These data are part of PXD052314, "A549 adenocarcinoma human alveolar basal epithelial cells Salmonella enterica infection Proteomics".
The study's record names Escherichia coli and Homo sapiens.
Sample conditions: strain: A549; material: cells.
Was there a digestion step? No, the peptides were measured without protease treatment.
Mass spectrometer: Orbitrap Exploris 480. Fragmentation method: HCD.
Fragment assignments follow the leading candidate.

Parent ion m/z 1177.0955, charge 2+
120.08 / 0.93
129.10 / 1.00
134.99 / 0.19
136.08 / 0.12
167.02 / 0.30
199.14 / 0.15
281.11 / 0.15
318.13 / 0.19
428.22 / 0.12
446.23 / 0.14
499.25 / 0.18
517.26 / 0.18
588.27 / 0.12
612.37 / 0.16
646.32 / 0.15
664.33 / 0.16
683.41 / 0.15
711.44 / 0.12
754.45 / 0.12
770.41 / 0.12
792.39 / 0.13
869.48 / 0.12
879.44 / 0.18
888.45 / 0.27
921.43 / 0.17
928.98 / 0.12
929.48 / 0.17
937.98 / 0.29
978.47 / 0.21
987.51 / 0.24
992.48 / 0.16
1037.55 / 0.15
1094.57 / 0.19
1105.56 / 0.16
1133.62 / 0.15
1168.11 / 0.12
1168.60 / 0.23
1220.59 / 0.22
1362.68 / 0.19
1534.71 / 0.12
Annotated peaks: 281.11 y2 +DF, 1133.62 y11, 446.23 b4, 517.26 b5 +A, 664.33 b6 +F, 792.39 b7 +Q, 921.43 b8 +E, 1105.56 b10 +AL, 1220.59 b11 +D, 646.32 b12^2 +A, 1534.71 b15 +AGD, 888.45 b17^2 +KL, 937.98 b18^2 +V, 987.51 b19^2 +V, 1094.57 b21^2 +VD, 428.22 b4-H2O, 499.25 b5-H2O, 879.44 b17-H2O^2, 928.98 b18-H2O^2, 929.48 b18-NH3^2, 1168.11 parent-H2O^2, 1168.60 parent-NH3^2, 199.14 internal-VV, 120.08 F immonium
What it could be:
#1 ESKTAFQEALDAAGDKLVVVDF (0.99)
Formula: C105H165N25O36; Monoisotopic mass: 2352.1849 Da; Precursor mass error: -3.6 ppm; Explained intensity: 59%; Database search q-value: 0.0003; Protein: Thioredoxin (TXN, P10599); Residues: 6-27; Residues the ladder does not order: E1-T4, A9-L10, A13-D15, K16-L17